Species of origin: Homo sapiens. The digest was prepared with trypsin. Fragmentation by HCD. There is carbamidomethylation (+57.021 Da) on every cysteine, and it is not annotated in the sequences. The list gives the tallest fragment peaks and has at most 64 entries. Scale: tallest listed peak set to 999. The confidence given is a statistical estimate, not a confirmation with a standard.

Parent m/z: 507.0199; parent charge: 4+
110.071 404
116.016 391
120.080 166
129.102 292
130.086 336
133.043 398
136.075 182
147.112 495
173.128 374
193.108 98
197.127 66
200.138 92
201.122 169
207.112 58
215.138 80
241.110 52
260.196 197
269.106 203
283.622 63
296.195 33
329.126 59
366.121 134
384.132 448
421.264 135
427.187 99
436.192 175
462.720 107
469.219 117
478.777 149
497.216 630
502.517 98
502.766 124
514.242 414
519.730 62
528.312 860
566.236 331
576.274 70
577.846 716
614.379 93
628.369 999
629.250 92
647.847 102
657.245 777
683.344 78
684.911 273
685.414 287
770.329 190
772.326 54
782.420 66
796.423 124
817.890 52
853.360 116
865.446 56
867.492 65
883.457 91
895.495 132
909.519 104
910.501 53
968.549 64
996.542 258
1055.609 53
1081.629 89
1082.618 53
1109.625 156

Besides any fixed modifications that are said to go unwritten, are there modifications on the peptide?
None.

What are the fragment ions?
y1 +K at 147.112; y2 +I at 260.196; y6 at 614.379; y8^2+ +RA at 421.264; y9^2+ +D at 478.777; y10 +V at 1055.609; y10^2+ at 528.312; y11^2+ +V at 577.846; y12^2+ +T at 628.369; y13^2+ +L at 684.911; b2 +HM at 269.106; b3 +D at 384.132; b4 +L at 497.216; b5 +C at 657.245; b5^2+ at 329.126; b6 +L at 770.329; b7^2+ +T at 436.192; y1-H2O at 129.102; y1-NH3 at 130.086; b3-H2O at 366.121; b7-H2O at 853.360; b7-H2O^2+ at 427.187; b15-H2O^2+ at 817.890; a2 at 241.110; a4 at 469.219; a5 at 629.250; p-H2O^4+ at 502.517; p-NH3^4+ at 502.766; internal TV-CO at 173.128; internal LT-H2O at 197.127; internal TV at 201.122; internal LT at 215.138; H immonium at 110.071; C(cam) immonium at 133.043; y13^2+ isotope at 685.414

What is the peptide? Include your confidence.
HMDLCLTVVDRAPGSLIK, confident

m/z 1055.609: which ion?
At m/z 1055.609: y10, corresponding to the last 10 residues (VDRAPGSLIK), charge 1+.

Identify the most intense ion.
m/z 628.369: y12^2+, the last 12 residues (TVVDRAPGSLIK), charge 2+.

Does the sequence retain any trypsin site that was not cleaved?
Missed after R11; count 1.

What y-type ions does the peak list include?
y1, y2, y6, y8, y9, y10, y11, y12 and y13.